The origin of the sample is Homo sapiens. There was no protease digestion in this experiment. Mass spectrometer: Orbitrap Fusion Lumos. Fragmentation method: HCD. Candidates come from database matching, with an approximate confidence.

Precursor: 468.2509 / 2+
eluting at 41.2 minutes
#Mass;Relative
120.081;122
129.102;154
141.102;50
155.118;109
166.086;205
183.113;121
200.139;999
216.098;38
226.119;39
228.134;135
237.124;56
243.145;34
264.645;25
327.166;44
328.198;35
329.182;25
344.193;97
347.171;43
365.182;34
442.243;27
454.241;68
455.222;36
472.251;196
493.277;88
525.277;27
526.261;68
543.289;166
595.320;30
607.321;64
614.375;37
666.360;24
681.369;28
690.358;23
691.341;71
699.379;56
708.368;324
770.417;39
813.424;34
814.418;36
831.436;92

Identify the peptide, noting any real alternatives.
NITNKQAF, 99%

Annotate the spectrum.
120.081 (imm F); 166.086 (y1); 200.139 (a2); 216.098 (TN internal); 228.134 (b2); 237.124 (y2); 243.145 (NK internal); 328.198 (KQA internal); 329.182 (b3); 344.193 (TNK internal); 347.171 (y3-H2O); 365.182 (y3); 442.243 (NKQA internal); 472.251 (TNKQ internal); 493.277 (y4); 607.321 (y5); 681.369 (b6-H2O); 690.358 (y6-H2O); 691.341 (y6-NH3); 699.379 (b6); 708.368 (y6); 770.417 (b7)

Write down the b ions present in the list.
b2, b3, b6 and b7.

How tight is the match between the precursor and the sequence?
By calculation the m/z is 468.2509, which means an error of 0.0 ppm.